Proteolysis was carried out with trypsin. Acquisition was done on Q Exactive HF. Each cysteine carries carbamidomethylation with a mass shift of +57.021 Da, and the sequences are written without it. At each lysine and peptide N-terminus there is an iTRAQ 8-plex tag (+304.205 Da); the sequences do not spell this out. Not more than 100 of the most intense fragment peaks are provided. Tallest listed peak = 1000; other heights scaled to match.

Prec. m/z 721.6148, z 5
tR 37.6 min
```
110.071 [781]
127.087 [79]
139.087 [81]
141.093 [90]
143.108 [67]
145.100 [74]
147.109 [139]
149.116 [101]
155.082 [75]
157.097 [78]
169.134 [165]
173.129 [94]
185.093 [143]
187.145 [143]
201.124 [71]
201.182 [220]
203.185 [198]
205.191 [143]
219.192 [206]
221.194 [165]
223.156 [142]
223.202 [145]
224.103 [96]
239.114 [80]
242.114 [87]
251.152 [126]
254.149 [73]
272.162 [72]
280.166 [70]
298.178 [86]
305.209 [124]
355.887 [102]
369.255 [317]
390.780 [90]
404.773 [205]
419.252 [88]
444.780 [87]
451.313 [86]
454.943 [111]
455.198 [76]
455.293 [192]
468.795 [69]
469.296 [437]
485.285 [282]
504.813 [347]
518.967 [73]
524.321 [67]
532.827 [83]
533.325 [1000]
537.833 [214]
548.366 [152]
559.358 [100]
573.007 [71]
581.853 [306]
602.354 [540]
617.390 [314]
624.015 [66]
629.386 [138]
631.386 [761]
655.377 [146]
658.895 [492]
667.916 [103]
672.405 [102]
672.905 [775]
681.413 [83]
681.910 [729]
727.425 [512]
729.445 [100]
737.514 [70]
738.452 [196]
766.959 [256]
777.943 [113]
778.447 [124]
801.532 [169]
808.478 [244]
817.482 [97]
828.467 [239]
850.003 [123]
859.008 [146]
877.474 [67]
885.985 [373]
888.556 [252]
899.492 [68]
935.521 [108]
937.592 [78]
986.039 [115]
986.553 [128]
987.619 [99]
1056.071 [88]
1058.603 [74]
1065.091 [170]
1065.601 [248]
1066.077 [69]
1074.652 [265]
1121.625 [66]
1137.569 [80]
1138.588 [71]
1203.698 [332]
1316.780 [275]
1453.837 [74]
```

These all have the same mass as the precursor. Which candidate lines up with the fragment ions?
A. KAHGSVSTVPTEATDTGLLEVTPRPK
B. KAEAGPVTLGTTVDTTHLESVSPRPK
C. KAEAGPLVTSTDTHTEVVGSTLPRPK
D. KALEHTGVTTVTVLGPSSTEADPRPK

The answer is KAEAGPVTLGTTVDTTHLESVSPRPK, option B.

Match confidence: 0.99
Peaks accounted for: immonium H = 110.071, internal GP-28 = 127.087, internal GP = 155.082, internal SP-28 = 157.097, internal VT-28 = 173.129, internal SP = 185.093, internal VT = 201.124, internal TH = 239.114, internal GPV = 254.149, intact tag = 305.209, b(1)^2 = 369.255, b(2)^2 = 404.773, y(5)^2 = 444.780, y(1) = 451.313, b(3)^2 = 469.296, y(10)^3 = 485.285, b(4)^2 = 504.813, y(11)^3 = 518.967, b(5)-18^2 = 524.321, b(5)^2 = 533.325, y(7)^2 = 537.833, y(2) = 548.366, b(6)^2 = 581.853, y(8)^2 = 602.354, y(14)^3 = 624.015, b(7)^2 = 631.386, y(9)^2 = 658.895, b(8)-18^2 = 672.905, b(8)^2 = 681.910, y(10)^2 = 727.425, b(9)-18^2 = 729.445, b(1) = 737.514, b(9)^2 = 738.452, b(10)^2 = 766.959, y(11)^2 = 777.943, y(11)^2 isotope = 778.447, y(4) = 801.532, b(11)-18^2 = 808.478, b(11)^2 = 817.482, y(12)^2 = 828.467, b(12)-18^2 = 859.008, y(13)-17^2 = 877.474, y(13)^2 = 885.985, y(5) = 888.556, y(14)^2 = 935.521, b(3) = 937.592, y(15)^2 = 986.039, y(6) = 987.619, y(17)-18^2 = 1056.071, y(17)^2 = 1065.091, y(17)^2 isotope = 1065.601, y(7) = 1074.652, y(18)^2 = 1121.625, y(8) = 1203.698, y(9) = 1316.780, y(10) = 1453.837